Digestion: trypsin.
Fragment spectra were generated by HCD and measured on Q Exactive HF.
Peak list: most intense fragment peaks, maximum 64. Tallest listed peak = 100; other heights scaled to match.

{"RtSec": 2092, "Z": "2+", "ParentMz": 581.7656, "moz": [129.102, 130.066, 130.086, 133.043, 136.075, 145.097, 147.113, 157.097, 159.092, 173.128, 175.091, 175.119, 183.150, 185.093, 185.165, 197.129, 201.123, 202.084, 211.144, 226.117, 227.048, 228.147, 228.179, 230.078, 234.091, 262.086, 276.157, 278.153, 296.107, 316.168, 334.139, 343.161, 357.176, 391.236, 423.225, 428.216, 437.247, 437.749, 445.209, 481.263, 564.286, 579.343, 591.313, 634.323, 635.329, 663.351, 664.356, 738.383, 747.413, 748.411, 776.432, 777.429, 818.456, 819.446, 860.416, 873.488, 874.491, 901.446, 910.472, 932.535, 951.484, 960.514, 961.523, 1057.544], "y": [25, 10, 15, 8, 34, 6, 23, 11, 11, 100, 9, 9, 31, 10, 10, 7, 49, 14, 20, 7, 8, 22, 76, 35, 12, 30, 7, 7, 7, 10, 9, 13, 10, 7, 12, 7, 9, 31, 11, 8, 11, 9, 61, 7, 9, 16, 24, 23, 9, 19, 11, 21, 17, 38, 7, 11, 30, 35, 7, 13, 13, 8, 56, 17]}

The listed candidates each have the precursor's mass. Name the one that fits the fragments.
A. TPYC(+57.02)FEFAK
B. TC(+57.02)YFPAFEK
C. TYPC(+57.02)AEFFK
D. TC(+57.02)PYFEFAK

TC(+57.02)YFPAFEK, listed as B. Per candidate, the matched b and y ions number 1 for A, 7 for B, 1 for C and 3 for D.

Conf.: high, 99%
Ions assigned:
591.313 → y5
901.446 → y7
136.075 → immonium Y
262.086 → b2
129.102 → y1-H2O
738.383 → y6
147.113 → y1
130.086 → y1-NH3
423.225 → y3
234.091 → a2
445.209 → internal PAFE
316.168 → internal FPA
133.043 → immonium C(cam)
276.157 → y2
Another precursor seems to contribute: NDIAINELMK (2+), giving b2 230.078, y2 278.153, b3 343.161, y3 391.236, y5 634.323, y6 747.413